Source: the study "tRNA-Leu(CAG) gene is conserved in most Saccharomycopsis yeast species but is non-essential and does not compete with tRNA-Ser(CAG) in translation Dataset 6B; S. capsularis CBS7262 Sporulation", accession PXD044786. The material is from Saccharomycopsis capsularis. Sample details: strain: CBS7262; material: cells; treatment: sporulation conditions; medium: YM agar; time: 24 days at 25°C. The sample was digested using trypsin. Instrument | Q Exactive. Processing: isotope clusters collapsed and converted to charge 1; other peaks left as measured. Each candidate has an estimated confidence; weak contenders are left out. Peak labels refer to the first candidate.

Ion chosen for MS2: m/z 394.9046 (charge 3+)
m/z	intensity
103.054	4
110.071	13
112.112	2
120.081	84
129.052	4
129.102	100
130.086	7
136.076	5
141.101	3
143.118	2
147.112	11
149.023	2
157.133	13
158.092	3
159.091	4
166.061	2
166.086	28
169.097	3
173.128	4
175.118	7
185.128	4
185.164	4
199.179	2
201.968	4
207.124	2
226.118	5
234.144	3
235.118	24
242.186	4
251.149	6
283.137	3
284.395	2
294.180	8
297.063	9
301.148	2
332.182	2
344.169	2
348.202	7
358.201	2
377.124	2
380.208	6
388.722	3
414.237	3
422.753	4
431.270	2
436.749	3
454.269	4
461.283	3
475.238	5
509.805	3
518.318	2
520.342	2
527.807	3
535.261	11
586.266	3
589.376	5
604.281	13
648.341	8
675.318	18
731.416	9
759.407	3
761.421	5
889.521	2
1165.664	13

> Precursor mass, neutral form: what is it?
1181.692 Da, i.e. (m/z − 1.00728) × 3.

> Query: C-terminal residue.
Residue: phenylalanine (F).

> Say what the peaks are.
166.09 y1, 294.18 y2, 520.34 y4, 527.81 y9++, 301.15 b3, 332.18 b6++, 388.72 b7++, 889.52 b8, 169.10 b2-NH3, 283.14 b3-H2O, 759.41 b7-NH3, 380.21 b7-NH3++, 436.75 b8-NH3++, 348.20 internal PHL, 461.28 internal PHLL, 589.38 internal PHLLK, 110.07 immonium H, 120.08 immonium F

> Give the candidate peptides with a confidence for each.
KGDKPHLLKF
ID confidence: 0.99

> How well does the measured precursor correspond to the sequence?
The calculated m/z comes out at 394.9046, for an error of -0.1 ppm.